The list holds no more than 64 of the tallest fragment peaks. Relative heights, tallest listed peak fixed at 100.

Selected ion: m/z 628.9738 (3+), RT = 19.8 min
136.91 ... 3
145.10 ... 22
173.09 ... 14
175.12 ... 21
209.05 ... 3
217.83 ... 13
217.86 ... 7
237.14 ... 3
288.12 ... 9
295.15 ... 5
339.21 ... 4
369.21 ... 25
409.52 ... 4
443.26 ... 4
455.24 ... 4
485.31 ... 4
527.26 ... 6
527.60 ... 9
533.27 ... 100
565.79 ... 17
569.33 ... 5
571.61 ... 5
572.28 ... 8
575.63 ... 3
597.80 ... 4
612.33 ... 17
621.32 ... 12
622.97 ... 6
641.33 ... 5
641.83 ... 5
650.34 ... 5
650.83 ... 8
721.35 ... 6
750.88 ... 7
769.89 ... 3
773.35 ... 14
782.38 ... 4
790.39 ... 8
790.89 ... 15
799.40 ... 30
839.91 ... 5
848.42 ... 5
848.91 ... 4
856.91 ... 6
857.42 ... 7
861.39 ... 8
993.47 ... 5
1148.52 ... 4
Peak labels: y1 +R 175.12, y6++ 369.21, y11++ 650.34, y13++ +SN 750.88, y14++ +P 799.40, y14+++ 533.27, y15++ +D 856.91, y15+++ 571.61, b2 +TA 173.09, b3 +D 288.12, b11 1148.52, y11-H2O++ 641.33, y11-NH3++ 641.83, y14-H2O++ 790.39, y14-NH3++ 790.89, a2 145.10, parent-H2O+++ 622.97, y15++ isotope 857.42
Suggested sequence: TADPSNPGRHDSVGRYR (90%)
Precursor mass error: +0.5 ppm | Intensity explained: 60% | Backbone bonds with an ion: 6 of 16 | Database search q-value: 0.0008 | Protein: Spermatogenesis-associated serine-rich protein 2 (Spats2, Q8K1N4) | Order not fixed by the main ion series: T1-A2, S5-N6, P7-D11, S12-Y16

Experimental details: Sampled organism(s): Mus musculus. Experimental condition: strain: NRAS-mutated mouse melanoma cells; material: cultured melanoma cells; medium: HAM F-12 with 10% fetal bovine serum; extract: anti-ARAF immunoprecipitation, on-bead tryptic digest. The sample was digested using trypsin. Spectra from Q Exactive HF-X, fragmentation method HCD.